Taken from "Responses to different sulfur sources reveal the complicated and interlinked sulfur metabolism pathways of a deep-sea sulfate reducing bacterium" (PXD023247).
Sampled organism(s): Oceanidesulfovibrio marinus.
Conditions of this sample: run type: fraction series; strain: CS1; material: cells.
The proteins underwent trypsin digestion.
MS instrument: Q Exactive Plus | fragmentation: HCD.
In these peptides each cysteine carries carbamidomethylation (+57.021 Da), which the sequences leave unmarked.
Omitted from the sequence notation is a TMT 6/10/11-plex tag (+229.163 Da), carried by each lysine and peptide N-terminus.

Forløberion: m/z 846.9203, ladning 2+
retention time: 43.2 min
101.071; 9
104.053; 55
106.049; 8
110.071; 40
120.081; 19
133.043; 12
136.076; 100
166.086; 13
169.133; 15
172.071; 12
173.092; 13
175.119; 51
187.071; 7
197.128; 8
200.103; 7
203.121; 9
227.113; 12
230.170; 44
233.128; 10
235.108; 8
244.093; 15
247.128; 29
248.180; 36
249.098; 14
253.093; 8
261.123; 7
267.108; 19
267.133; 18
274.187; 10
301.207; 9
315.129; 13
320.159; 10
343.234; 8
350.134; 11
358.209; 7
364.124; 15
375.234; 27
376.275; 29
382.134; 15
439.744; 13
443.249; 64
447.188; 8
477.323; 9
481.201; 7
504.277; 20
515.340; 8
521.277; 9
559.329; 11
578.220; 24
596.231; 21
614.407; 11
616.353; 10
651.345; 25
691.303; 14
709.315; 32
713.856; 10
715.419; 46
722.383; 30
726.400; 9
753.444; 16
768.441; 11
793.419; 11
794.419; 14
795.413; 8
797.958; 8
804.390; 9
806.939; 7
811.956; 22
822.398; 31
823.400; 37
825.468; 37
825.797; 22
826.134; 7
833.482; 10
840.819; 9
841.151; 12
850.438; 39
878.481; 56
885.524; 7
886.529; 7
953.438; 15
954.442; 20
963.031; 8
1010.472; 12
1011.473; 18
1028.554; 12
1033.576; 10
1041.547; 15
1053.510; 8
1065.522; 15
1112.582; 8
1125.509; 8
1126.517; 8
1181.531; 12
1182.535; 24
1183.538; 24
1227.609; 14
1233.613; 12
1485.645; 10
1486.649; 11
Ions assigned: 166.09 is y1; 267.13 is y2; 559.33 is b3; 616.35 is b4; 715.42 is b5; 878.48 is b6; 1041.55 is b7; 1112.58 is b8; 1227.61 is b9; 320.16 is y3-H2O; 101.07 is immonium Q; 120.08 is immonium F; 136.08 is immonium Y; 230.17 is whole tag
Best match: TVEGVYYADQATF
Confidence: 98%
Elemental formula: C75[13C]4H114N15[15N]O25; Theoretical neutral mass: 1691.8246 Da; Intensity explained: 21%; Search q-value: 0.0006; Protein: Aminopeptidase (DQK91_10095, A0A6P1ZL25); Taxon: Oceanidesulfovibrio marinus; Observed mass: 1691.826 Da; Peptide ends: one end was not made by the enzyme